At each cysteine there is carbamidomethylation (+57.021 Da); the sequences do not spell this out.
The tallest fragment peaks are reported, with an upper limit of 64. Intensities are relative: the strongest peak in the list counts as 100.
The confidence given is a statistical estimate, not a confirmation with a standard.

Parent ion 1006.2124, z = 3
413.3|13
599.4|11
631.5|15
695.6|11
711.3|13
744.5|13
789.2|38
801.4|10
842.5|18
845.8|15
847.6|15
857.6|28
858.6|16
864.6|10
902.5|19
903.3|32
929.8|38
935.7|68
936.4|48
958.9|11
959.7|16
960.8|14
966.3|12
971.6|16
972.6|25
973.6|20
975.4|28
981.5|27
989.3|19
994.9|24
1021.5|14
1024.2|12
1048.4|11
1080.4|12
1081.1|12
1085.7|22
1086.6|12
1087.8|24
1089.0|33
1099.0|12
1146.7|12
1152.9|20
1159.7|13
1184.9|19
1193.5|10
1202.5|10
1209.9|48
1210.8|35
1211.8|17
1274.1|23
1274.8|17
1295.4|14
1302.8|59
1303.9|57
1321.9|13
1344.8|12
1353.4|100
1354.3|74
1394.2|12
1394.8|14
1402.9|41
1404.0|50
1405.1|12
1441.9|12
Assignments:
413.3,b4
599.4,b6
631.5,y5
744.5,y6
789.2,y14 2+
842.5,b8
845.8,y15 2+
857.6,y7
858.6,y7 M+1
935.7,y25 3+
959.7,y17 2+
972.6,y8
1024.2,y18 2+
1085.7,y9
1086.6,y9 M+1
1152.9,y20 2+
1184.9,y10
1209.9,y21 2+
1274.1,y22 2+
1302.8,y23 2+
1321.9,y11 or b24 2+
1353.4,y24 2+
1402.9,y25 2+
Best candidate: LVVTGENEQEDLLGVVHVIDLLQQSLR
Confidence in the match: secure, 99%
Modifications: none; Theoretical neutral mass: 3015.6241 Da; Intensity explained: 43%; Bonds covered: 17 of 26; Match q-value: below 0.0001; Precursor neutral mass: 3015.615 Da; Stretches of unproven order: L1-V2, D11-L12, G14-H17, Q23-R27

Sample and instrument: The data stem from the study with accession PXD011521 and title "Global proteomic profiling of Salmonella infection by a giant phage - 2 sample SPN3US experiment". Proteins were subjected to digestion with trypsin. MS used: LTQ Orbitrap Velos. Expect fragment mass errors of up to 0.5 m/z.